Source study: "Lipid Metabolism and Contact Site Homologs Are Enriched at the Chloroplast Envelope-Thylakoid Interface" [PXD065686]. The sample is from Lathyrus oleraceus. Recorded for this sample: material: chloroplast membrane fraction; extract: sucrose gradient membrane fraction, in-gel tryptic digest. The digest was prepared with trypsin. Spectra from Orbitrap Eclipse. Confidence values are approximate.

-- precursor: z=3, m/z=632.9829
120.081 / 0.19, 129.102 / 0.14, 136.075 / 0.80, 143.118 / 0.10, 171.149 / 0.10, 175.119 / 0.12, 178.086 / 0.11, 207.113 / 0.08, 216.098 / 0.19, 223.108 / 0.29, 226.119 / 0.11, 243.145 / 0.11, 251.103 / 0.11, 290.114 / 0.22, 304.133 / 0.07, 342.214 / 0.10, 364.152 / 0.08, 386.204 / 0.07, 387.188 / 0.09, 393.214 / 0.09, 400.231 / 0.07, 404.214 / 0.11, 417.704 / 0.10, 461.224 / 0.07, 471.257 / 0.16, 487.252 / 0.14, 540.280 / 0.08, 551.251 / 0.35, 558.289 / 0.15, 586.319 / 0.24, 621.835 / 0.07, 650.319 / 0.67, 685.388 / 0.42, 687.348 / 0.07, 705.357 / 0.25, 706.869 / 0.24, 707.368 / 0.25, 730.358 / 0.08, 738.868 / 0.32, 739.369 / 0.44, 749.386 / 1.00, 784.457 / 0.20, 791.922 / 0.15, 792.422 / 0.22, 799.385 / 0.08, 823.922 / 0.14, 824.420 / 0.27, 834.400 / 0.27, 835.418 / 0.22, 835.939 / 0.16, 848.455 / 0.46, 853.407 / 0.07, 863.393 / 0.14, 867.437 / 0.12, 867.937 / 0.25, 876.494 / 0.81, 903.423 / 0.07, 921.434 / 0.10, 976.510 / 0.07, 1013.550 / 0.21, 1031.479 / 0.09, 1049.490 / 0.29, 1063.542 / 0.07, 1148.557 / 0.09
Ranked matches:
  NKVESFESQVVVM[Oxidation]QEK: firm
Monoisotopic mass: 1895.9299 Da; Mass error: -1.6 ppm; Explained intensity: 51%; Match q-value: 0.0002; Protein match: Uncharacterized protein (KIW84_064008, A0A9D4WBJ9); Position in protein: 378-393; Measured neutral mass: 1895.927 Da; Residues whose order the peaks leave open: N1-K2, Q14-K16
Marked peaks: 749.386 (y(6)) | 650.319 (y(5)) | 848.455 (y(7)) | 685.388 (y(6)-CH4SO) | 551.251 (y(4)) | 1049.490 (b(9)) | 834.400 (b(7)) | 705.357 (b(6)) | 586.319 (y(5)-CH4SO) | 784.457 (y(7)-CH4SO) | 120.081 (imm(F)) | 216.098 (int SQ) | 471.257 (b(4)) | 558.289 (b(5)) | 129.102 (y(1)-H2O) | 487.252 (y(4)-CH4SO) | 226.119 (b(2)-NH3) | 243.145 (b(2)) | 404.214 (y(3)) | 342.214 (b(3)) | 417.704 (b(7)^2) | 921.434 (b(8)) | 1148.557 (b(10)) | 1031.479 (b(9)-H2O) | 387.188 (y(3)-NH3) | 540.280 (b(5)-H2O) | 364.152 (int ESF) | 386.204 (y(3)-H2O) | 903.423 (b(8)-H2O) | 687.348 (b(6)-H2O) | 1063.542 (y(9)) | 461.224 (b(8)^2) | 976.510 (y(8))